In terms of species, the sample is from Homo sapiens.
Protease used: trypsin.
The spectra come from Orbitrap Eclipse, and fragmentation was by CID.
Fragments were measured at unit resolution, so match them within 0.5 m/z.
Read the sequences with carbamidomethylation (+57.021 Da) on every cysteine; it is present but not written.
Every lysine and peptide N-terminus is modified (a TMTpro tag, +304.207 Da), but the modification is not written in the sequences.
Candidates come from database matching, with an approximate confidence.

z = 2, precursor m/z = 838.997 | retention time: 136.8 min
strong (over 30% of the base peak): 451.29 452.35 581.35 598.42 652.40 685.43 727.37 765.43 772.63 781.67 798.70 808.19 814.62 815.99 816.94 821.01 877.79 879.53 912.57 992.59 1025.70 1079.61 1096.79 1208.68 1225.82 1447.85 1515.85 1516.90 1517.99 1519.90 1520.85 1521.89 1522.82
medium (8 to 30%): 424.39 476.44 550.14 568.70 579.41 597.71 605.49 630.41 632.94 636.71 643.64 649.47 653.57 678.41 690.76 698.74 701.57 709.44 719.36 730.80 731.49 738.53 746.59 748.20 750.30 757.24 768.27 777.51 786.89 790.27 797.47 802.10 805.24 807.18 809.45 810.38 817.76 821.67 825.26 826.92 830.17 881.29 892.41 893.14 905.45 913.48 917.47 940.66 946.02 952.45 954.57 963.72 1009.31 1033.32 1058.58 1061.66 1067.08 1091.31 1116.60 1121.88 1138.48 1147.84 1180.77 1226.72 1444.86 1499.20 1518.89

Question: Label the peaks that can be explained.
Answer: 451.29 = y1 +K, 598.42 = y2 +F, 685.43 = y3 +S, 798.70 = y4 +L, 912.57 = y5 +N, 1025.70 = y6 +L, 1096.79 = y7 +A, 1225.82 = y8 +E, 581.35 = b2 +FE, 652.40 = b3 +A, 765.43 = b4 +L, 879.53 = b5 +N, 992.59 = b6 +L, 1079.61 = b7 +S, 1061.66 = b7-18, 424.39 = a1, 1208.68 = b8-18 or y8-17, 830.17 = precursor-18(2+), 653.57 = b3 isotope, 913.48 = y5 isotope

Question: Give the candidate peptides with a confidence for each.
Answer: FEALNLSFK
Chance of being right: 99%

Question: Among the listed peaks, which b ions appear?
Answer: b2, b3, b4, b5, b6 and b7.

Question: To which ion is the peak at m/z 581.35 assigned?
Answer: Ion b2 is the peak at m/z 581.35: the first 2 residues (FE), charge 1+.